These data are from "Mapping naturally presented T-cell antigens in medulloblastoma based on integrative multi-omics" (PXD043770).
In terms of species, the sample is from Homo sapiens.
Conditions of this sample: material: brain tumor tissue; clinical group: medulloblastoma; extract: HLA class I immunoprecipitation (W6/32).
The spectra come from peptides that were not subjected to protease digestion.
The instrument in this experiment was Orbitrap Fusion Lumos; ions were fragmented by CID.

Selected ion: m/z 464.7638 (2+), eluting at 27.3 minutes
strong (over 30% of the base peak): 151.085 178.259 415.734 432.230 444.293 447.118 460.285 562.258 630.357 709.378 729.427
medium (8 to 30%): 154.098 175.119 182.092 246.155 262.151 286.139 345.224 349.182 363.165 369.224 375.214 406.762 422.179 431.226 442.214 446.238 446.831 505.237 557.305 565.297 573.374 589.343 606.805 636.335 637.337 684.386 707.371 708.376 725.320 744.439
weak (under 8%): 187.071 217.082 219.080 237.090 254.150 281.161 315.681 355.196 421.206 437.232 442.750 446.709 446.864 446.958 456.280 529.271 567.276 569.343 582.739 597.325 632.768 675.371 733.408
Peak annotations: y1 +R (175.119), y2 +A (246.155), y3 +V (345.224), y4 +V (444.293), y6 +GE (630.357), y6^2 (315.681), y7 +V (729.427), b2-H2O (182.092), b3-H2O (281.161), b6-NH3 (567.276)
Best match: QAVGEVVAR, 0.99
Mods: none
Elemental formula: C39H69N13O13
Monoisotopic mass: 927.5138 Da
Mass error: -0.8 ppm
Matched intensity: 20%
Backbone bonds with an ion: 6 of 8
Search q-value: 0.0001
From protein: Signal-induced proliferation-associated protein 1 (SIPA1, Q96FS4)
Protein positions: 667-675
Protein's organism: Homo sapiens
Precursor neutral mass: 927.513 Da
Order not fixed by the main ion series: Q1-A2, G4-E5